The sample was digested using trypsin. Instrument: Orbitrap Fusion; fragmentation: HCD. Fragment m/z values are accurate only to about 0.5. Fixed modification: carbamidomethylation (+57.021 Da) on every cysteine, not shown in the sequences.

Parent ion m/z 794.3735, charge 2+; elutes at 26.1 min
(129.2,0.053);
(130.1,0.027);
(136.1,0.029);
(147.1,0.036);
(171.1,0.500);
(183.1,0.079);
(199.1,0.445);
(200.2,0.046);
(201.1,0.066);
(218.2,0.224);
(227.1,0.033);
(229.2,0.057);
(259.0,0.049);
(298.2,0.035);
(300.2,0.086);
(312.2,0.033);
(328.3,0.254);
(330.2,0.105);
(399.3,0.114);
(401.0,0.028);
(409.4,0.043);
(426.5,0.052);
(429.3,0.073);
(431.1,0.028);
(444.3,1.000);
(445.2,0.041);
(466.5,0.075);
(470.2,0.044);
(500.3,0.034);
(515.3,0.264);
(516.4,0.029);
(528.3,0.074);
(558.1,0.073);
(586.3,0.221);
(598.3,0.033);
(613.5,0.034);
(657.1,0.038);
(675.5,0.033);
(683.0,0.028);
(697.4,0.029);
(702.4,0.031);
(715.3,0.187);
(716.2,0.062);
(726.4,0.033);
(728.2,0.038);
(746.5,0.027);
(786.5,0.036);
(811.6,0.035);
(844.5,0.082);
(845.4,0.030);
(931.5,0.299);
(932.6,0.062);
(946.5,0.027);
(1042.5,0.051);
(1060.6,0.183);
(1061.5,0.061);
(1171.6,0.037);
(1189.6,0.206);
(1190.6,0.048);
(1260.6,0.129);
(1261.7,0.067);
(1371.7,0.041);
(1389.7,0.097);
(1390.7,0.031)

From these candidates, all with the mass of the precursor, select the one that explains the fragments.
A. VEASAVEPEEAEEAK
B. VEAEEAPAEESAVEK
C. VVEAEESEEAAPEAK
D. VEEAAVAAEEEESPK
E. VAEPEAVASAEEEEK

The answer is C, VVEAEESEEAAPEAK. Matched ions (b and y): 5 for A, 7 for B, 18 for C, 4 for D and 3 for E.

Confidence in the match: 99%
Ion assignments: 147.1 is y1+ | 218.2 is y2+ | 444.3 is y4+ | 515.3 is y5+ | 586.3 is y6+ | 715.3 is y7+ | 844.5 is y8+ | 931.5 is y9+ | 466.5 is y9++ | 1060.6 is y10+ | 1189.6 is y11+ | 1260.6 is y12+ | 1389.7 is y13+ | 199.1 is b2+ | 328.3 is b3+ | 399.3 is b4+ | 528.3 is b5+ | 129.2 is y1-H2O+ | 330.2 is y3-NH3+ | 697.4 is y7-H2O+ | 1042.5 is y10-H2O+ | 1171.6 is y11-H2O+ | 1371.7 is y13-H2O+ | 726.4 is b7-H2O+ | 171.1 is a2+ | 300.2 is a3+ | 500.3 is a5+ | 445.2 is y4+ isotope | 516.4 is y5+ isotope | 716.2 is y7+ isotope | 845.4 is y8+ isotope | 932.6 is y9+ isotope | 1061.5 is y10+ isotope | 1190.6 is y11+ isotope | 1261.7 is y12+ isotope | 1390.7 is y13+ isotope